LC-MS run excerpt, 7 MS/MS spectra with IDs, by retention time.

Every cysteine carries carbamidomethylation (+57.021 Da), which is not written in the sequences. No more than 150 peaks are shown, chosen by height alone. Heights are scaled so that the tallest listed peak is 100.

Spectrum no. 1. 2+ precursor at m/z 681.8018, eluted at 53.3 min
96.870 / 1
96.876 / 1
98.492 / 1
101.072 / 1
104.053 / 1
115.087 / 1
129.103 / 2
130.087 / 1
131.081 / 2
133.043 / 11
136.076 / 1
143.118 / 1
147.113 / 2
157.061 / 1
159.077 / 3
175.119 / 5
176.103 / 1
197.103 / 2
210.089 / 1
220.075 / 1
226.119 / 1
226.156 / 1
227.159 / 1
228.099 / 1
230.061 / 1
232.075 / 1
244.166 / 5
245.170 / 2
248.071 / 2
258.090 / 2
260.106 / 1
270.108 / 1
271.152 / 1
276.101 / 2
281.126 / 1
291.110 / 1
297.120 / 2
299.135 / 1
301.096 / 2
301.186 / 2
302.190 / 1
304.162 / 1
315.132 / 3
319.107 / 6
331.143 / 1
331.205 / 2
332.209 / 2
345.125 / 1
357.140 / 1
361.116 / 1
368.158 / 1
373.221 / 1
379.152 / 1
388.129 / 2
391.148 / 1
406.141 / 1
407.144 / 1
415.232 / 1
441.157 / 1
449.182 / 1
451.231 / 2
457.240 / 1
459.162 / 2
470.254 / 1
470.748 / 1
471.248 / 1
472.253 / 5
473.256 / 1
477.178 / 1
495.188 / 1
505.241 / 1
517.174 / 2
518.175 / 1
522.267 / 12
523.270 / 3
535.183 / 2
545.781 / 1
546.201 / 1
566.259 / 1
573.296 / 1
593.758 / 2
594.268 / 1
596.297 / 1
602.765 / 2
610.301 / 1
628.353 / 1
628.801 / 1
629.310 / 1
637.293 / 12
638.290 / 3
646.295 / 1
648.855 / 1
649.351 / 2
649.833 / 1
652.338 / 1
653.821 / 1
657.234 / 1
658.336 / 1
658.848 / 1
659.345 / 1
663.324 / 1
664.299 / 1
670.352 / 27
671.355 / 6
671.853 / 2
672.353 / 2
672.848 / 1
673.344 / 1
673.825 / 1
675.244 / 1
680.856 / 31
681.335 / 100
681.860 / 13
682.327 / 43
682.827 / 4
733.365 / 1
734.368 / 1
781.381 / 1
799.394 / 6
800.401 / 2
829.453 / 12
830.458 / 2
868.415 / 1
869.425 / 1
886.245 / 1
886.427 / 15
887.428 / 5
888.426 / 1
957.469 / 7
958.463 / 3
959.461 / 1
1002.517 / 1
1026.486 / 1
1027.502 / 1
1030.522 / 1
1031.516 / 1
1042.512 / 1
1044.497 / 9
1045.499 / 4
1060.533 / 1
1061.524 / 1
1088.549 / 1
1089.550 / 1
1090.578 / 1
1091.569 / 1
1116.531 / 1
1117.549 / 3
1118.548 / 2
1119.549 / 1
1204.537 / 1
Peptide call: SACSASEPTPAER
Confidence: 99%
Alternative assignments: none close
Modified residues: only the fixed ones; Share of listed intensity explained: 30%
Assigned peaks:
131.081 a2
133.043 imm(C(cam))
159.077 b2
175.119 y1
220.075 internal-CS-CO
230.061 internal-CS-H2O
232.075 internal-AC
248.071 internal-CS
291.110 a3
301.096 b3-H2O
304.162 y2
319.107 b3
388.129 b4-H2O
406.141 b4
449.182 a5
459.162 b5-H2O
472.253 y4
473.256 y4 13C
477.178 b5
546.201 b6-H2O
573.296 y5
593.758 y11-H2O^2+
602.765 y11^2+
652.338 y6-H2O
670.352 y6
671.355 y6 13C
672.353 y6 13C2
675.244 b7-H2O
781.381 y7-H2O
799.394 y7
800.401 y7 13C
868.415 y8-H2O
869.425 y8-H2O 13C
886.427 y8
887.428 y8 13C
888.426 y8 13C2
957.469 y9
1026.486 y10-H2O
1044.497 y10
1045.499 y10 13C
1204.537 y11

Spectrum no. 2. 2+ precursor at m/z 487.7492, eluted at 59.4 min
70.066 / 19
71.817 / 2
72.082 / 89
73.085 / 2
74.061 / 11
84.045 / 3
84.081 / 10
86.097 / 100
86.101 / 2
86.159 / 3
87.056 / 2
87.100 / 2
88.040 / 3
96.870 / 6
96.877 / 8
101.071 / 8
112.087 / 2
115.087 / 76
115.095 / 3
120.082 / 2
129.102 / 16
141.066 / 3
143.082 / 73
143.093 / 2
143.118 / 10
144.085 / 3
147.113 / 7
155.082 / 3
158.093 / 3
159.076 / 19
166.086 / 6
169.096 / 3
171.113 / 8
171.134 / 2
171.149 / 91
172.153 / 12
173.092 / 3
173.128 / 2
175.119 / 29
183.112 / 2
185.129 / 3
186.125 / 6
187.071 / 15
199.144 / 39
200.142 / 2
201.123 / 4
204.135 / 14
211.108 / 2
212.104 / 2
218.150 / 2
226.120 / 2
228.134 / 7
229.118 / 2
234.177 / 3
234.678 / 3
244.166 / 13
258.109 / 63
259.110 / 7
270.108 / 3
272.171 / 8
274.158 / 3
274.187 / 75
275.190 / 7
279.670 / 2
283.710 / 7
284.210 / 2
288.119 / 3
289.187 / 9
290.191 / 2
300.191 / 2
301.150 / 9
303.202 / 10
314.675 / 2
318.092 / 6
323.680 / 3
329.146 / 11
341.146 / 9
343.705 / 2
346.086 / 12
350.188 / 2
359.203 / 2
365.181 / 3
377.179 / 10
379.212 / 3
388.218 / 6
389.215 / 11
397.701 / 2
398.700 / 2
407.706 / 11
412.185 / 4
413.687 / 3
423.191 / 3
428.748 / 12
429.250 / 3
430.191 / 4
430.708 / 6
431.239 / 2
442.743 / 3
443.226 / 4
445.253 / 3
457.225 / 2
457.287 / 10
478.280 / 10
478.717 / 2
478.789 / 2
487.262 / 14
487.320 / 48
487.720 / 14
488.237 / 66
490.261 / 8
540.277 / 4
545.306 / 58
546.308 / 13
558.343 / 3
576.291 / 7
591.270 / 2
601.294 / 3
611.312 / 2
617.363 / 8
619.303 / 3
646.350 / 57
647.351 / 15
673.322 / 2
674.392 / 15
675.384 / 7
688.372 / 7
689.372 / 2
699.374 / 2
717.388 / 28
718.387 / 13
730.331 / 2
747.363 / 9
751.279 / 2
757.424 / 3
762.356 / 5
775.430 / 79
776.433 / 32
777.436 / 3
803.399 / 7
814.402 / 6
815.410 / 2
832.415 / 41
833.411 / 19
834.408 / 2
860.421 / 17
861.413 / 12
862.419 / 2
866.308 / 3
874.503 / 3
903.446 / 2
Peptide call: AADATGVDVR
Confidence: 99%
Alternative assignments: none close
Modified residues: none; Share of listed intensity explained: 45%
Assigned peaks:
72.082 imm(V)
73.085 imm(V) 13C
74.061 imm(T)
88.040 imm(D)
112.087 imm(R-NH3)
115.087 a2
141.066 internal-TG-H2O
143.082 b2
144.085 b2 13C
155.082 internal-AT-H2O
158.093 y1-NH3
159.076 internal-TG
173.092 internal-AT
175.119 y1
187.071 internal-AD
258.109 b3
259.110 b3 13C
270.108 internal-DAT-H2O
274.187 y2
275.190 y2 13C
288.119 internal-DAT
301.150 a4
314.675 y6-H2O^2+
323.680 y6^2+
329.146 b4
389.215 y3
407.706 y8-H2O^2+
412.185 b5-H2O
430.191 b5
443.226 y9-H2O^2+
545.306 y5
546.308 y5 13C
646.350 y6
647.351 y6 13C
699.374 y7-H2O
717.388 y7
718.387 y7 13C
814.402 y8-H2O
815.410 y8-H2O 13C
832.415 y8
833.411 y8 13C
834.408 y8 13C2
903.446 y9
Likely interfering peptide: LNQELSDR, charge 2, m/z 487.75; its peaks: b2 228.134, y3 377.179, y4 490.261, y5 619.303, y6 747.363

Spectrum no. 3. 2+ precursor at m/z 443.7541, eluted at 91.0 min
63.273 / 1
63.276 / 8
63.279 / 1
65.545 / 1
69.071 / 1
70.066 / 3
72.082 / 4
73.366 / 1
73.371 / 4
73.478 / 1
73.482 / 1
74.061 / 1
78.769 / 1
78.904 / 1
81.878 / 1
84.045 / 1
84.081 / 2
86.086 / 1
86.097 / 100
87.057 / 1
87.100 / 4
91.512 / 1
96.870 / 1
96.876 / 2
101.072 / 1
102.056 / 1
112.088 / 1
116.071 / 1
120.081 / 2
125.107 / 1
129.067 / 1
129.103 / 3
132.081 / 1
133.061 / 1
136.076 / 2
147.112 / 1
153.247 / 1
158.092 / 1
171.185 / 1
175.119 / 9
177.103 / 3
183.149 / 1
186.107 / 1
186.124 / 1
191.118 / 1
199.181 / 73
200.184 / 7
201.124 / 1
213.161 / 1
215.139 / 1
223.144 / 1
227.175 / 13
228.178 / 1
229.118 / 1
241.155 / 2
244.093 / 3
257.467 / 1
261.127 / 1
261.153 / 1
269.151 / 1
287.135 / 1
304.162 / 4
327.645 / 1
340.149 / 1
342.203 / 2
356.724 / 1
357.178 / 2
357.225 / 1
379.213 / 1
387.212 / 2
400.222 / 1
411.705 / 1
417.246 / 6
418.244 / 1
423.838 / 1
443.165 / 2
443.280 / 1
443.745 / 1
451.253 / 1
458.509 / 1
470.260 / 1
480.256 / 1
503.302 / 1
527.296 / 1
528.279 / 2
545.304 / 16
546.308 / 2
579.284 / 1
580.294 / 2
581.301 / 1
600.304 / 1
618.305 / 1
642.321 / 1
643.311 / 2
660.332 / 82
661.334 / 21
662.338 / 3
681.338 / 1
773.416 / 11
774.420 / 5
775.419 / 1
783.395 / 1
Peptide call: LIDQLER
Confidence: 99%
Alternative assignments: none close
Modified residues: none; Share of listed intensity explained: 85%
Assigned peaks:
84.045 imm(E-H2O)
86.097 imm(L/I)
87.100 imm(L/I) 13C
101.072 imm(Q)
102.056 imm(E)
112.088 imm(R-NH3)
158.092 y1-NH3
175.119 y1
199.181 a2
200.184 a2 13C
201.124 internal-ID-CO
227.175 b2
228.178 b2 13C
229.118 internal-ID
244.093 internal-DQ
287.135 y2-NH3
304.162 y2
342.203 b3
357.178 internal-IDQ
387.212 y6^2+
400.222 y3-NH3
417.246 y3
470.260 b4
527.296 y4-H2O
528.279 y4-NH3
545.304 y4
546.308 y4 13C
642.321 y5-H2O
643.311 y5-NH3
660.332 y5
661.334 y5 13C
662.338 y5 13C2
773.416 y6
774.420 y6 13C
775.419 y6 13C2

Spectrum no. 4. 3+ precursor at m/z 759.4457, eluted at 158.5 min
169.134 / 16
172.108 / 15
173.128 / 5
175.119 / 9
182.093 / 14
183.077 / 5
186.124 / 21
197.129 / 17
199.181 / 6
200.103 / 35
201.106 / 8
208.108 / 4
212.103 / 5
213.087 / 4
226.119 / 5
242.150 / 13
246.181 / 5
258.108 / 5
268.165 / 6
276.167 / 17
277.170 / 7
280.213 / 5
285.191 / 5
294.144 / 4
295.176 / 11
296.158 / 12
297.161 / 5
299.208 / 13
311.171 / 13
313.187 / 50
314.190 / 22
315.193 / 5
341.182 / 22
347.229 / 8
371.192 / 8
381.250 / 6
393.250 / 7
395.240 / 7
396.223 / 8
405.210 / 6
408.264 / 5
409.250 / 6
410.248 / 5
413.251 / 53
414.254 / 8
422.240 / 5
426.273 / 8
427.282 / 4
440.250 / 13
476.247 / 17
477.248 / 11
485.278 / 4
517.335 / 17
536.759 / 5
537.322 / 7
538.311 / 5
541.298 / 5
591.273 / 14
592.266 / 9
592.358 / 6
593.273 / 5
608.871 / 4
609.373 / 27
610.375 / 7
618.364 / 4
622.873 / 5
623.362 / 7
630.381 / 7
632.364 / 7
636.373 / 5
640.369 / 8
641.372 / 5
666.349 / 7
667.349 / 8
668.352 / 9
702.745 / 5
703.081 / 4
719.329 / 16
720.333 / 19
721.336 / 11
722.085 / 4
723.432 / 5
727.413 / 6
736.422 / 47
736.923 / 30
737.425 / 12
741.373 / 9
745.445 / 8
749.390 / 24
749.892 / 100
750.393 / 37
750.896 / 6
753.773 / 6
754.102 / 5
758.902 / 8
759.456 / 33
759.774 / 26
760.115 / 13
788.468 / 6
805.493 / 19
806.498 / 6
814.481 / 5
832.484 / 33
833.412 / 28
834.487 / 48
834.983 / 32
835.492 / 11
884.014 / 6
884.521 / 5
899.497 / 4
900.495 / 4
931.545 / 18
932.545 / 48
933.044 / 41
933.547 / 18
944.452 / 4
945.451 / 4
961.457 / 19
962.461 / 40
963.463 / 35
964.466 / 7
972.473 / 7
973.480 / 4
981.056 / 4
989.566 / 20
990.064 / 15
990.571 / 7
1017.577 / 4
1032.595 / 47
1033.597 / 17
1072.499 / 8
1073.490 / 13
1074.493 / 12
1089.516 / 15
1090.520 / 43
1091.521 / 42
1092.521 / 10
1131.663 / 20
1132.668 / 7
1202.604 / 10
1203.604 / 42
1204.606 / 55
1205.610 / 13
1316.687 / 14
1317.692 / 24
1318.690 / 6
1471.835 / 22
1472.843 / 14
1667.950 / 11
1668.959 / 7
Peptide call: IGKNPVPVPDKVTVSLDGLTVK
Confidence: 99%
Alternative assignments: none close
Modified residues: none; Share of listed intensity explained: 40%
Assigned peaks:
246.181 y2
299.208 b3
311.171 internal-NPV
341.182 internal-PDK
347.229 y3
393.250 internal-PVPV
395.240 b4-H2O
396.223 b4-NH3
413.251 b4
414.254 b4 13C
440.250 internal-VPDK
517.335 y5
541.298 internal-PDKVT
609.373 b6
610.375 b6 13C
622.873 b12^2+
630.381 y12^2+
632.364 y6
636.373 internal-PVPDKV
640.369 internal-PDKVTV
641.372 internal-PDKVTV 13C
702.745 y20^3+
703.081 y20^3+ 13C
727.413 y14-H2O^2+
736.422 y14^2+
736.923 y14^2+ 13C
737.425 y14^2+ 13C2
745.445 y7
753.773 p-NH3^3+
754.102 p-NH3^3+ 13C
788.468 b8-NH3
805.493 b8
806.498 b8 13C
832.484 y8
834.487 y16^2+
834.983 y16^2+ 13C
884.014 y17^2+
884.521 y17^2+ 13C
900.495 b18-NH3^2+
931.545 y9
932.545 y18^2+
933.044 y18^2+ 13C
933.547 y18^2+ 13C2
981.056 y19-NH3^2+
989.566 y19^2+
990.064 y19^2+ 13C
990.571 y19^2+ 13C2
1017.577 b10
1032.595 y10
1033.597 y10 13C
1131.663 y11
1132.668 y11 13C
1471.835 y14
1472.843 y14 13C
1667.950 y16
1668.959 y16 13C
Likely interfering peptide: QAILQELQDAETR, charge 2, m/z 757.89; its peaks: y1 175.119, b2 200.103, y2 276.167, b3 313.187, y3 405.210, b4 426.273, y4 476.247, y5 591.273, y6 719.329, y8 961.457, y9 1089.516, y10 1202.604

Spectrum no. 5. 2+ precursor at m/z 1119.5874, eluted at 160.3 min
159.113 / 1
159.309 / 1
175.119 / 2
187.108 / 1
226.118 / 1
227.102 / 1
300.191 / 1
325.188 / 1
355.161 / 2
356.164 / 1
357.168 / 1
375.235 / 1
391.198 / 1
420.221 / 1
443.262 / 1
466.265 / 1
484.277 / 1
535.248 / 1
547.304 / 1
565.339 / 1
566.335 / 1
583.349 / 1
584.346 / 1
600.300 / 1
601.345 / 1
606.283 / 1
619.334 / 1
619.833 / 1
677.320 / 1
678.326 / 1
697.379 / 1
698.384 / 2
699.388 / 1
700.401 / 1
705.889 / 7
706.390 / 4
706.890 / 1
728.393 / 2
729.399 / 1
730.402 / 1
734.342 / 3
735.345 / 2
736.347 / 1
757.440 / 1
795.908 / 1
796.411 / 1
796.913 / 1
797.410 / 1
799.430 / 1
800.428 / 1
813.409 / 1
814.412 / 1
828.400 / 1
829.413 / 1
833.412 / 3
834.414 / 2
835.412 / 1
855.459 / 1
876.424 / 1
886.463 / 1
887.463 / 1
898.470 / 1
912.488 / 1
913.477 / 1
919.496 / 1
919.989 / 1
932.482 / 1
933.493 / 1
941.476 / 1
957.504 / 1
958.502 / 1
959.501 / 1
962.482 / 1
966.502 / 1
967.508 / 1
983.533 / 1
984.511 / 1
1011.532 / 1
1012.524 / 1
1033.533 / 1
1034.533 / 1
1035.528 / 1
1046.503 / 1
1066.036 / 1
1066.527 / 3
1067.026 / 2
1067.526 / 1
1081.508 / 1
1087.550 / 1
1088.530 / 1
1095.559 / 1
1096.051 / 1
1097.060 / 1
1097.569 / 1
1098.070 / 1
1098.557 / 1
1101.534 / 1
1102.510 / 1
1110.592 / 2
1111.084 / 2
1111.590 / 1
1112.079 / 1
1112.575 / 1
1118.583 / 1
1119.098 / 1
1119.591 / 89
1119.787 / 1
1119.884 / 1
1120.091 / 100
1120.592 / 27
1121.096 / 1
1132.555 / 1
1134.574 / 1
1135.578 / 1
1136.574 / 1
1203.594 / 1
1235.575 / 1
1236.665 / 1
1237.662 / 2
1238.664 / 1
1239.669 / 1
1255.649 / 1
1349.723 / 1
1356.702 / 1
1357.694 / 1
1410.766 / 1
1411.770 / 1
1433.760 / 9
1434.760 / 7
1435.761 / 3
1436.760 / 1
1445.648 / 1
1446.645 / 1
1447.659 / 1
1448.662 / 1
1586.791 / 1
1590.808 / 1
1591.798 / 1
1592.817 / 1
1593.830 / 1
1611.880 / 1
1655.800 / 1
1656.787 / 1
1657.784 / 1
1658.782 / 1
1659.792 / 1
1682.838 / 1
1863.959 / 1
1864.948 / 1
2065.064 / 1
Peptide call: ATVEQALDQSLVPERPESLR
Confidence: 99%
Alternative assignments: none close
Modified residues: none; Share of listed intensity explained: 70%
Assigned peaks:
175.119 y1
300.191 internal-SLV
375.235 y3
600.300 b6
697.379 y12-NH3^2+
705.889 y12^2+
706.390 y12^2+ 13C
706.890 y12^2+ 13C2
757.440 y6
828.400 b8
855.459 y15^2+
886.463 y7
887.463 y7 13C
919.496 y16^2+
919.989 y16^2+ 13C
932.482 b17^2+
966.502 y8-NH3
967.508 y8-NH3 13C
983.533 y8
1033.533 y18^2+
1110.592 p-H2O^2+
1119.591 p^2+
1120.091 p^2+ 13C
1120.592 p^2+ 13C2
1121.096 p^2+ 13C3
1237.662 b12-H2O
1238.664 b12-H2O 13C
1239.669 b12-H2O 13C2
1255.649 b12
1410.766 y12
1411.770 y12 13C
1863.959 b17
1864.948 b17 13C

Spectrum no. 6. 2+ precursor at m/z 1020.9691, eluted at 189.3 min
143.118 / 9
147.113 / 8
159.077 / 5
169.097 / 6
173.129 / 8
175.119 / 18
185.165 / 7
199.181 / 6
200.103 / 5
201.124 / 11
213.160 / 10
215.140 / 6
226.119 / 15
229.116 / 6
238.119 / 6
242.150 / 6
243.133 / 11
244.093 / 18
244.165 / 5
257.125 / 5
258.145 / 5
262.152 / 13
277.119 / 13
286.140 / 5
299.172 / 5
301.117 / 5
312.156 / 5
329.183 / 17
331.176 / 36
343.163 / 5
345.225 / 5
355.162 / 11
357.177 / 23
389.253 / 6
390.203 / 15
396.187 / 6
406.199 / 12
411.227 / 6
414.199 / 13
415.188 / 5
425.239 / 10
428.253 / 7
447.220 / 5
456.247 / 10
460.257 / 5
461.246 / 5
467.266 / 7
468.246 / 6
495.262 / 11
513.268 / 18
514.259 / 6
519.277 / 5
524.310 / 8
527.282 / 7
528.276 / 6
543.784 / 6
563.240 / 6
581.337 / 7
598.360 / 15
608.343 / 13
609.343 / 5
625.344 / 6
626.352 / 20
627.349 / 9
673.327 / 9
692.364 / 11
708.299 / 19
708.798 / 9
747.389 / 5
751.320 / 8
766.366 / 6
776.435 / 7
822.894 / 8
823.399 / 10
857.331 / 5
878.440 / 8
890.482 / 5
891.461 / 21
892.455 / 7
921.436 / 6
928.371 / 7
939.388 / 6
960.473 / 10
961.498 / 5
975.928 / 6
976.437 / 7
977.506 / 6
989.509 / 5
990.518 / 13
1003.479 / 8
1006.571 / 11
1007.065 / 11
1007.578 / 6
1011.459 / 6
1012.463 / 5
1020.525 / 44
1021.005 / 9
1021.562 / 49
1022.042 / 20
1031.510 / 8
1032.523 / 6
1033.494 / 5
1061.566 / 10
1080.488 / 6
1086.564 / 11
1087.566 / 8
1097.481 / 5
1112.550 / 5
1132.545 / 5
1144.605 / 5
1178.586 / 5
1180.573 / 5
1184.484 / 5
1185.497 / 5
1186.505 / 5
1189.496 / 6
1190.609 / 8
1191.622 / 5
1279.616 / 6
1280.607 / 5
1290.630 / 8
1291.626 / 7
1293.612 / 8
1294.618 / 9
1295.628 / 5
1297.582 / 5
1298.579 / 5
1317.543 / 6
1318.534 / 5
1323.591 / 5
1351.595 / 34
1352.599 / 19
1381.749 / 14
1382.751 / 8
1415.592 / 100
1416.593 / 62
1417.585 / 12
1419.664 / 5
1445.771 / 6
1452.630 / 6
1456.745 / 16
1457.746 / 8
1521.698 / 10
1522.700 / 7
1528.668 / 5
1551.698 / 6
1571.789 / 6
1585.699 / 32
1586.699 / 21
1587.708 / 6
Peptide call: GADLVGLPENFAFM[Oxidation]GEDSR
Confidence: 99%
Alternative assignments: none close
Modified residues: oxidation on M14; Share of listed intensity explained: 36%
Assigned peaks:
175.119 y1
244.093 b3
262.152 y2
329.183 a4
357.177 b4
428.253 a5
456.247 b5
495.262 b6-H2O
513.268 b6
563.240 y5
598.360 a7
608.343 b7-H2O
609.343 b7-H2O 13C
626.352 b7
708.299 y12^2+
708.798 y12^2+ 13C
1011.459 y9-CH4SO
1012.463 y9-CH4SO 13C
1189.496 y10
1351.595 y12-CH4SO
1352.599 y12-CH4SO 13C
1415.592 y12
1416.593 y12 13C
1417.585 y12 13C2
1521.698 y14-CH4SO
1522.700 y14-CH4SO 13C
1528.668 y13
1585.699 y14
1586.699 y14 13C
1587.708 y14 13C2

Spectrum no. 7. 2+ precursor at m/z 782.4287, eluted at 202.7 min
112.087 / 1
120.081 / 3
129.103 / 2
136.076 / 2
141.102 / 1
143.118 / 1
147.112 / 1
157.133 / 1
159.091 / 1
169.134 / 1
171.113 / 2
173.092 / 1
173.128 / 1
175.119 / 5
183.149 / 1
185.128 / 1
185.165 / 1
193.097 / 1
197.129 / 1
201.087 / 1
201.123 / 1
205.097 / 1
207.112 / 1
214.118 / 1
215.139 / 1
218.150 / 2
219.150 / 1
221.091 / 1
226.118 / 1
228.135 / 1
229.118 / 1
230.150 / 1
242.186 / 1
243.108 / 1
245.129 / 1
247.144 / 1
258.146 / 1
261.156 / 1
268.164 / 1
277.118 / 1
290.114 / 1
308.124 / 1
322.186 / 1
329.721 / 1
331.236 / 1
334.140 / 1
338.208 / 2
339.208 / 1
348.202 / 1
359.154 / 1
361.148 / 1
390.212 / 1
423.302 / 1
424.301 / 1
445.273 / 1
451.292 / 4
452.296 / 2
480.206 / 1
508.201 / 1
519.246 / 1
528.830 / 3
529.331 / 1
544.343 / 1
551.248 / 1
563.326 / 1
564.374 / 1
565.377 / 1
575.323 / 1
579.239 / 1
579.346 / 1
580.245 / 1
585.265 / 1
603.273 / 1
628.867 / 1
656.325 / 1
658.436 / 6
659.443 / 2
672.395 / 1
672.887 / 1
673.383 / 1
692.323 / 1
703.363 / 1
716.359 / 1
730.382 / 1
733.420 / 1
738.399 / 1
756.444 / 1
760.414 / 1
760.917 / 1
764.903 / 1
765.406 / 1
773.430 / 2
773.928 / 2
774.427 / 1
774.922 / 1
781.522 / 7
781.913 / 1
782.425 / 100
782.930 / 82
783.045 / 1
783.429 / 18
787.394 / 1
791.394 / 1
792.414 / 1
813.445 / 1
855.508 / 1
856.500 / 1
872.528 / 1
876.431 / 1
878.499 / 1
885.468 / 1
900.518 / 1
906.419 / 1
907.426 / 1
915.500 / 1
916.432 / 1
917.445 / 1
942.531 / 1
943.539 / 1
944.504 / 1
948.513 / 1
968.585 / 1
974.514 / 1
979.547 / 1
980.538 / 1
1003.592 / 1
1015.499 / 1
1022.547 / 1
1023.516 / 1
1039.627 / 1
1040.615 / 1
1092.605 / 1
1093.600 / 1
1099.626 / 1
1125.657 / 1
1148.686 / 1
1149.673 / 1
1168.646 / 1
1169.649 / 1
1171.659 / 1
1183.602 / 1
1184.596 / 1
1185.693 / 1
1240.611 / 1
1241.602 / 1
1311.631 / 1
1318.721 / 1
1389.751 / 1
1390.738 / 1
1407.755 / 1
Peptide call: GYSAEAIVDTILRR
Confidence: 99%
Alternative assignments: none close
Modified residues: none; Share of listed intensity explained: 74%
Assigned peaks:
112.087 imm(R-NH3)
136.076 imm(Y)
175.119 y1
193.097 a2
221.091 b2
290.114 b3-H2O
308.124 b3
359.154 internal-SAEA
361.148 b4-H2O
480.206 a5
508.201 b5
528.830 y9^2+
529.331 y9^2+ 13C
551.248 a6
579.239 b6
580.245 b6 13C
628.867 y11^2+
658.436 y5
659.443 y5 13C
672.395 y12^2+
692.323 b7
756.444 y6-NH3
773.430 p-H2O^2+
773.928 p-H2O^2+ 13C
774.427 p-H2O^2+ 13C2
774.922 p-H2O^2+ 13C3
782.425 p^2+
782.930 p^2+ 13C
783.429 p^2+ 13C2
791.394 b8
855.508 y7-NH3
872.528 y7
906.419 b9
907.426 b9 13C
968.585 y8-NH3
1039.627 y9-NH3
1185.693 y10
1389.751 b13

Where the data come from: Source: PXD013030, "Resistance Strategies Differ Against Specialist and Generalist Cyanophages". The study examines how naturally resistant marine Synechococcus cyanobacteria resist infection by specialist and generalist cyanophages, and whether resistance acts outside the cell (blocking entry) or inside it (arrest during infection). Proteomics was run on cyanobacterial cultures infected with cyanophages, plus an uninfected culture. The sample: organism: Synechococcus; treatment: cyanophage infection. The sample was digested using trypsin. The instrument was Q Exactive, and the fragmentation method was HCD.